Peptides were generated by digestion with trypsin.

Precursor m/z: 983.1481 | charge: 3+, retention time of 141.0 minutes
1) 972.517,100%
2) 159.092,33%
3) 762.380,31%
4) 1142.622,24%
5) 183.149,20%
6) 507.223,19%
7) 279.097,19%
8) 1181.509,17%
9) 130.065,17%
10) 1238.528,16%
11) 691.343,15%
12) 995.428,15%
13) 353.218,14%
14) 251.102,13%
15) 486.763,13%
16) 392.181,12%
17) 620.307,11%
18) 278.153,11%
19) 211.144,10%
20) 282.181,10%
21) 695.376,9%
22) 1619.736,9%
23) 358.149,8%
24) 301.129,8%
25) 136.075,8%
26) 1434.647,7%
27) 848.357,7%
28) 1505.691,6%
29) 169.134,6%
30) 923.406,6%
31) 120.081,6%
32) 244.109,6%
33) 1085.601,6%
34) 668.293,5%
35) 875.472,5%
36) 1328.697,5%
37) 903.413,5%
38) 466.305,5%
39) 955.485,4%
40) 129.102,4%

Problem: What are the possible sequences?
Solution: DYLMSTHFWGPVANWGLPIAAINDMK
Certainty: 99%

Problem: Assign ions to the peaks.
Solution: 120.08 imm. F | 129.10 y1-H2O | 136.08 imm. Y | 159.09 imm. W | 183.15 int. LP-CO | 211.14 int. LP | 244.11 int. WG | 251.10 a2 | 278.15 y2 | 279.10 b2 | 282.18 int. PIA | 301.13 int. NW | 353.22 int. PIAA | 358.15 int. NWG | 392.18 b3 | 466.31 int. PIAAI | 486.76 y9++ | 507.22 y4 | 620.31 y5 | 668.29 b11++ | 691.34 y6 | 762.38 y7 | 848.36 b7 | 875.47 y8 | 903.41 b15++ | 923.41 b16-NH3++ | 955.49 y9-NH3 | 972.52 y9 | 995.43 b8 | 1085.60 y10 | 1142.62 y11 | 1181.51 b9 | 1238.53 b10 | 1328.70 y12 | 1434.65 b12 | 1505.69 b13 | 1619.74 b14

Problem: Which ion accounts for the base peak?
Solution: mz=972.517; ion=y9; description=the last 9 residues (PIAAINDMK), charge 1+

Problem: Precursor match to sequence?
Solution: The calculated value is m/z 983.1472, and the resulting error is +0.9 ppm.

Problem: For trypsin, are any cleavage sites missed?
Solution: Count: 0.

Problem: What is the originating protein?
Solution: Mitochondrial pyruvate carrier 1 (Mpc1, P63030), residues 20 to 45.